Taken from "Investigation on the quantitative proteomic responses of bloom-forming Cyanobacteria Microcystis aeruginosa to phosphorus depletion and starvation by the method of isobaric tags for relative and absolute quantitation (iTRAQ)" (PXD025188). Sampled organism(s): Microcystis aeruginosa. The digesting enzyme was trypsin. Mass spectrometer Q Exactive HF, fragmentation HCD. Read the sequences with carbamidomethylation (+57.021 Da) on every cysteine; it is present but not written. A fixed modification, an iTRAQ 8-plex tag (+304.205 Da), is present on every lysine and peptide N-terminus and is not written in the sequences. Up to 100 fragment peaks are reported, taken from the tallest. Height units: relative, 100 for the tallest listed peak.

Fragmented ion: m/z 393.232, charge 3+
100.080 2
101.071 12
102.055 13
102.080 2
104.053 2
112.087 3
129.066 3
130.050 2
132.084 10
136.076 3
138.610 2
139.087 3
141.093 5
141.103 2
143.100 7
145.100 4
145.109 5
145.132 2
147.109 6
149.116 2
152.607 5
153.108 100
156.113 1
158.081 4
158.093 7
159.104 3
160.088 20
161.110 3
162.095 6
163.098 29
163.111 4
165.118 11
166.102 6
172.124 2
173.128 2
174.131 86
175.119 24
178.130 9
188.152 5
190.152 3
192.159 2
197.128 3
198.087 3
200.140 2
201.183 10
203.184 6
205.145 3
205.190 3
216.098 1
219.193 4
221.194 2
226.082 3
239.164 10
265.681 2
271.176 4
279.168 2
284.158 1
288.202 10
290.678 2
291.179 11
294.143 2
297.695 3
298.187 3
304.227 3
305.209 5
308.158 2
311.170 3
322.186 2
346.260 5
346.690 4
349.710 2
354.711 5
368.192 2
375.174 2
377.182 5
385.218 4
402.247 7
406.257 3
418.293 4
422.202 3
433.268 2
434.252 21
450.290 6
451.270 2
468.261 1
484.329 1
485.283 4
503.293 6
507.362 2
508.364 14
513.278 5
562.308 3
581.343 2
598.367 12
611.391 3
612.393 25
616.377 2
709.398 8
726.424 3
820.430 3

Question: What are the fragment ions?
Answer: imm. Q (101.071), imm. E (102.055), imm. R-NH3 (112.087), y1-NH3+ (158.093), y1+ (175.119), y2-NH3+ (271.176), y2+ (288.202), y3-NH3+ (385.218), y3+ (402.247), a1+ (406.257), b1+ (434.252), y4-H2O+ (485.283), y4+ (503.293), b2+ (562.308), y5-H2O+ (598.367), y5+ (616.377), y6-H2O+ (726.424)

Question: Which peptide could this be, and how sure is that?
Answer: EQLTNLR
Assignment confidence: 0.99

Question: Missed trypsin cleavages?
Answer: It has none.

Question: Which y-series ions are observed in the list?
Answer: y1, y2, y3, y4 and y5.

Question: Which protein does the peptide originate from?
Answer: Uncharacterized protein (MAE_11220, B0JSQ0), residues 181 to 187.